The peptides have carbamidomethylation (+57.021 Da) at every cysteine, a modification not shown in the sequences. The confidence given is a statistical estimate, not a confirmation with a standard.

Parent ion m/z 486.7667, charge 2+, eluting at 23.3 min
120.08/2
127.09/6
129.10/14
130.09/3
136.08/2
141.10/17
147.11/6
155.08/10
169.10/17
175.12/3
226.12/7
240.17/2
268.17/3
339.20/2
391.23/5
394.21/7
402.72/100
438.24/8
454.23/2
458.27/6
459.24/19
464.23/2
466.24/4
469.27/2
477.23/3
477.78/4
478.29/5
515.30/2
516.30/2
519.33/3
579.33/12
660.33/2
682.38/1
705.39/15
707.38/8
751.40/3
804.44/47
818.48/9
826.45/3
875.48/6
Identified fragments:
175.12 → y1 +R
466.24 → y3 +QY
579.33 → y4 +I
707.38 → y5 +Q
804.44 → y6 +P
402.72 → y6(2+)
875.48 → y7 +A
438.24 → y7(2+)
169.10 → b2 +PA
394.21 → b4 +PQ
141.10 → a2
226.12 → PQ internal
339.20 → PQI internal
136.08 → imm. Y
Suggested sequence: PAPQIQYR (high, 99%)
Molecular formula: C44H69N13O12; Theoretical neutral mass: 971.5189 Da; Error: -0.0 ppm; Explained intensity: 65%; Bond coverage: 6 of 7; Precursor neutral mass: 971.519 Da

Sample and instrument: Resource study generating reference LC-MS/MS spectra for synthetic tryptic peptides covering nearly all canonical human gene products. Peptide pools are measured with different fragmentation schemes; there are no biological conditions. Conditions of this sample: run type: standard. MS2 fragmentation method: HCD. The sample consists of synthetic peptides.